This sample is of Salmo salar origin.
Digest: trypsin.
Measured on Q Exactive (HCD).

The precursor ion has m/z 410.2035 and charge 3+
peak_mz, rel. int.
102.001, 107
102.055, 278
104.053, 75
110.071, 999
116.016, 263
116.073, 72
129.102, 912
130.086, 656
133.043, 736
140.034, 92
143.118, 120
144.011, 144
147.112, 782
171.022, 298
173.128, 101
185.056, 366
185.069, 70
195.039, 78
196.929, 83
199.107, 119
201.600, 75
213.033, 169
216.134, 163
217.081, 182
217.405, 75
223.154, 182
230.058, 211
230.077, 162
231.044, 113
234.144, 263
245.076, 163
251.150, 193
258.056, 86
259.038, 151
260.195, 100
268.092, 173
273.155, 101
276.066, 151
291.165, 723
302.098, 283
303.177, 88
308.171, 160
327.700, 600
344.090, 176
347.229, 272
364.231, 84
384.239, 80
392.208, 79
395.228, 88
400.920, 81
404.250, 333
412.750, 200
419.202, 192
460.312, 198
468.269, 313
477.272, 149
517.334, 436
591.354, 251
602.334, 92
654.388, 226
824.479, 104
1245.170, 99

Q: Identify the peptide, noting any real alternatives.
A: C(cam)DEGLHLLGSK
Match probability: 99%
Also possible: none close

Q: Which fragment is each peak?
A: immonium H = 110.071, y1-H2O = 129.102, y1 = 147.112, a1 = 133.043, y3 = 291.165, y1-NH3 = 130.086, y6²⁺ = 327.700, y5 = 517.334, y4 = 404.250, y9-H2O²⁺ = 468.269, internal-DEG = 302.098, immonium E = 102.055, y2 = 234.144, y6 = 654.388, y8²⁺ = 412.750, internal-LH = 251.150, internal-DE-CO = 217.081, internal-LH-CO = 223.154, y2-H2O = 216.134, internal-DE = 245.076, internal-GLH = 308.171, b2 = 276.066, y9²⁺ = 477.272, y3-H2O = 273.155, b2-H2O = 258.056, internal-LHL = 364.231, y7²⁺ = 384.239

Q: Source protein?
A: C3/C5 convertase (LOC106563698, A0A1S3L2E5), residues 186 to 196.

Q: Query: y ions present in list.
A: y1, y2, y3, y4, y5, y6, y7, y8 and y9.

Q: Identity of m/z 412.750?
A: m/z 412.750 is labelled y8²⁺, which refers to the last 8 residues (GLHLLGSK), charge 2+.